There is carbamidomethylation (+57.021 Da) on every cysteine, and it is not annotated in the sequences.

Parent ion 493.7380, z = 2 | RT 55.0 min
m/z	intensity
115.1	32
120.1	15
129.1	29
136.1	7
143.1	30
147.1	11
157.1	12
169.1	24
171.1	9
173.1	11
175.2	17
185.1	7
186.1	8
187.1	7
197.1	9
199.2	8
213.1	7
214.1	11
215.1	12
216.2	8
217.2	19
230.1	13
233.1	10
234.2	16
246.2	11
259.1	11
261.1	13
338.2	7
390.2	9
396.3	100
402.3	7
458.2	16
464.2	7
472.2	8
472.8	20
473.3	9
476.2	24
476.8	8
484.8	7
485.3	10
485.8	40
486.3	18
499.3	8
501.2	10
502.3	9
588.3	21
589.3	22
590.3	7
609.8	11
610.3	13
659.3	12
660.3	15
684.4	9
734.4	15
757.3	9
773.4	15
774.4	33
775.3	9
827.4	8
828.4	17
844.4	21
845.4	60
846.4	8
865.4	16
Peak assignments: 115.1 a1 | 136.1 immonium Y | 143.1 b1 | 157.1 y1-H2O | 175.2 y1 | 186.1 a2 | 214.1 b2 | 338.2 y2 | 458.2 a5 | 484.8 precursor-H2O++ | 486.3 b5 | 501.2 y3 | 588.3 y4 | 659.3 y5 | 773.4 y6 | 844.4 y7
Best match: (carb)-VANASYYR
Posterior probability: 85%
Modified residues: carbamylation on the N-terminus
Mass error: -0.3 ppm
Explained intensity: 24%
Cleavages seen: 7 of 7
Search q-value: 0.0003
Taxon: Homo sapiens
Precursor neutral mass: 985.461 Da

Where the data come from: The sample under study is from Homo sapiens. The protein sample was treated with trypsin for digestion. The measurements used Orbitrap Fusion Lumos as the mass spectrometer and HCD for fragmentation. Fragment tolerance: 0.5 m/z.